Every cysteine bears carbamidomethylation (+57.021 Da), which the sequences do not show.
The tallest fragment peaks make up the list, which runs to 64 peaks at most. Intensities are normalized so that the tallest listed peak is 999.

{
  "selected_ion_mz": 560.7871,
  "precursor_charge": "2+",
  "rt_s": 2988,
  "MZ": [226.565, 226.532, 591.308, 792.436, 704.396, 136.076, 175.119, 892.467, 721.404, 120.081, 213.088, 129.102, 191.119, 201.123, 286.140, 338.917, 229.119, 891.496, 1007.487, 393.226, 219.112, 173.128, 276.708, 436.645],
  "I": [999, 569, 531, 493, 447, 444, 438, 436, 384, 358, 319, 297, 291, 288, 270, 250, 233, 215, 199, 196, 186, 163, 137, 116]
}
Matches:
1. LDGMISSELR, probability 99%
Mods: none | Molecular formula: C46H81N13O17S | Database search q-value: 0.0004 | Precursor neutral mass: 1119.560 Da | Order not shown by the fragments: S6-L9
What each peak is: 175.119: y1, 591.308: y5, 704.396: y6, 892.467: y8, 1007.487: y9, 229.119: b2, 286.140: b3, 201.123: a2

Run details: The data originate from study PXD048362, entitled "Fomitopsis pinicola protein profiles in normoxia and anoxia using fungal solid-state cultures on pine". The material is from Fomitopsis pinicola. The proteins were cleaved with trypsin. MS instrument: Orbitrap Exploris 480.